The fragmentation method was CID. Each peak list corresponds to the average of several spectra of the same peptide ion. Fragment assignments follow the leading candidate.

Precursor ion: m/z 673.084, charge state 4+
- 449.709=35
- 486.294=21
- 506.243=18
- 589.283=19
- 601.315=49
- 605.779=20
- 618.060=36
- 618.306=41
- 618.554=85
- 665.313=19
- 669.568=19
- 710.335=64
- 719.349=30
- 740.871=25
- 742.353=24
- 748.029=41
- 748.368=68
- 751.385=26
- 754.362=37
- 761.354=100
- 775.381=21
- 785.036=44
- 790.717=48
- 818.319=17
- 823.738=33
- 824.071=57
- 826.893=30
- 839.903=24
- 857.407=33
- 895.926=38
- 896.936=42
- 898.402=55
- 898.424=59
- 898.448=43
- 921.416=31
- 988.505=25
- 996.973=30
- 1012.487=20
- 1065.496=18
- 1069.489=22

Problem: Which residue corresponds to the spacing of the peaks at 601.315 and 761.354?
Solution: They sit 160.039 apart, and that matches cysteine (C) with carbamidomethylation (residue mass 160.031).

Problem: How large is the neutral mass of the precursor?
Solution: 2688.307 Da, the result of (m/z minus 1.00728) times 4.

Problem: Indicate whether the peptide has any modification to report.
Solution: Yes (carbamidomethylation on C18).

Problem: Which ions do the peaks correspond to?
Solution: 486.294 [y4], 601.315 [y5], 761.354 [y6], 898.424 [y7], 449.709 [y7^2], 506.243 [y8^2], 740.871 [y12^2], 826.893 [y14^2], 710.335 [y18^3], 748.029 [y19^3], 790.717 [y20^3], 823.738 [y21^3], 618.060 [y21^4], 775.381 [b14^2], 839.903 [b15^2], 618.306 [y10-H2O^2], 748.368 [y19^3+i], 824.071 [y21^3+i]

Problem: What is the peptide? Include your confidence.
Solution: {"GYVQLHTTHGDLNLELHC(+57.02)DITPR": 0.99}